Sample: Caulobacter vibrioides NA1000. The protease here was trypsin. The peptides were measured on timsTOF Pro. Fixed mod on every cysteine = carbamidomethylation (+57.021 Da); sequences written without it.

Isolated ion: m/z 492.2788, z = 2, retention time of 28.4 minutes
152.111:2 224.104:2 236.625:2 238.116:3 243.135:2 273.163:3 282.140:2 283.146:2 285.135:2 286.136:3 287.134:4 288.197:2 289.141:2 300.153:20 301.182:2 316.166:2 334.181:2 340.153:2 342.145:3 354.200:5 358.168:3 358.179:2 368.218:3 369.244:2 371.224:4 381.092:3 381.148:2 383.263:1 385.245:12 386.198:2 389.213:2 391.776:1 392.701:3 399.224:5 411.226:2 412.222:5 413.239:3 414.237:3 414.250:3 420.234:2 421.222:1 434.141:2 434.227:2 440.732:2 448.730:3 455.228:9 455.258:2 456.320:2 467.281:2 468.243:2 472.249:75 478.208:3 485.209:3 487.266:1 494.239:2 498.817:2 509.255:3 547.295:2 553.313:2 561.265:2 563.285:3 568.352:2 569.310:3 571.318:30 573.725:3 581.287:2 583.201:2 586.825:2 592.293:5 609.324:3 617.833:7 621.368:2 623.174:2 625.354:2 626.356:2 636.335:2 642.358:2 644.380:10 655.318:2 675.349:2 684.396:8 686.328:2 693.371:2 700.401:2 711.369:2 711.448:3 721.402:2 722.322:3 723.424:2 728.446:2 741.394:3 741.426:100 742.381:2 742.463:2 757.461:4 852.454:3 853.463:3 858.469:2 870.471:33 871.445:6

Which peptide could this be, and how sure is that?
LEGLVPAER
Match confidence: 99%

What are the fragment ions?
y4^2 at 236.63, b2 at 243.14, b3-H2O at 282.14, y2-NH3 at 287.13, b3 at 300.15, y3-NH3 at 358.17, y7^2 at 371.22, a4 at 385.25, internal-EGLV at 399.22, b4 at 413.24, y4-NH3 at 455.23, y4 at 472.25, y5-H2O at 553.31, y5 at 571.32, y6 at 684.40, y7-H2O at 723.42, y7 at 741.43, y8-H2O at 852.45, y8 at 870.47

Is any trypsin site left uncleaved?
It has none.

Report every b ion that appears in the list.
b2, b3 and b4.

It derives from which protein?
NlpC/P60 family protein (CCNA_03031, A0A0H3CC60), residues 20 to 28.